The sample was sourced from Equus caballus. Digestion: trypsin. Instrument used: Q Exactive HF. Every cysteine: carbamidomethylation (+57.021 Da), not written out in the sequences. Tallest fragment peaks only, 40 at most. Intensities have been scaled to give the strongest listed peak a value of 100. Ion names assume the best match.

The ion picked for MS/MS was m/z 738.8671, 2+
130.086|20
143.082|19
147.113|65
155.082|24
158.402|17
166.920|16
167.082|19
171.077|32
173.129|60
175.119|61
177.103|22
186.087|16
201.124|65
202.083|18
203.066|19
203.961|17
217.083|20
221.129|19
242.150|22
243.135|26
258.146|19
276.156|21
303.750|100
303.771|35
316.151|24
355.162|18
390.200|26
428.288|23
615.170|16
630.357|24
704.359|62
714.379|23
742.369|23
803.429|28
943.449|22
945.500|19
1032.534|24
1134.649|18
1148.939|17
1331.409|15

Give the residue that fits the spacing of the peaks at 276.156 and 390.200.
A gap of 114.044 fits asparagine (N), residue mass 114.043.

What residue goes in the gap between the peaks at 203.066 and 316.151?
The distance between the peaks is 113.085, which fits the residue mass of leucine or isoleucine (L/I), 113.084.

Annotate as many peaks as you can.
147.113 y1 +K; 276.156 y2 +E; 390.200 y3 +N; 704.359 y6 +SNL; 803.429 y7 +V; 1032.534 y9 +TQ; 203.066 b2 +SD; 316.151 b3 +L; 130.086 y1-NH3; 258.146 y2-H2O

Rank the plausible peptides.
SDLETQVSNLNEK 99%

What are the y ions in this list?
y1, y2, y3, y6, y7 and y9.

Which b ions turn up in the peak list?
b2 and b3.

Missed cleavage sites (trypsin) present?
No, none.

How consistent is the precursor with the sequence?
The deviation from the calculated m/z of 738.8625 is +6.3 ppm.